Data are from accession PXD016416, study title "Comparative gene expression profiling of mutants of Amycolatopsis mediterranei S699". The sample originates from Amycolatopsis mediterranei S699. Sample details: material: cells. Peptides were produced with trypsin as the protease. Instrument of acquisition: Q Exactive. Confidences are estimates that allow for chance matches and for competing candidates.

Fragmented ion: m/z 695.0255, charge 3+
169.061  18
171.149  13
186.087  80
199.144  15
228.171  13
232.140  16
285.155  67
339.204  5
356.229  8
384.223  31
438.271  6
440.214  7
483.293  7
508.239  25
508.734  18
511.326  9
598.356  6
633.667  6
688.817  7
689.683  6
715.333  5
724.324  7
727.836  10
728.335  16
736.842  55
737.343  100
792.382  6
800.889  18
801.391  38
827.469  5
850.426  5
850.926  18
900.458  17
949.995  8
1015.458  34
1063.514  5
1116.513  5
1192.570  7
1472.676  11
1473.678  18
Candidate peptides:
1. GQVVVKPGTTTPH[+57.0215]TDFEGR (confidence 0.70)
Matched peaks: y2 = 232.140; y6 = 724.324; y8 = 1015.458; y9 = 1116.513; y13 = 1472.676; y13^2+ = 736.842; y14^2+ = 800.889; y15^2+ = 850.426; b2 = 186.087; b3 = 285.155; b4 = 384.223; b5 = 483.293; y13-18^2+ = 727.836; y13-17^2+ = 728.335; y14-17^2+ = 792.382; b2-17 = 169.061; a4 = 356.229; internal-VV-28 = 171.149; internal-VV = 199.144; internal-VK = 228.171; y13 M+1 = 1473.678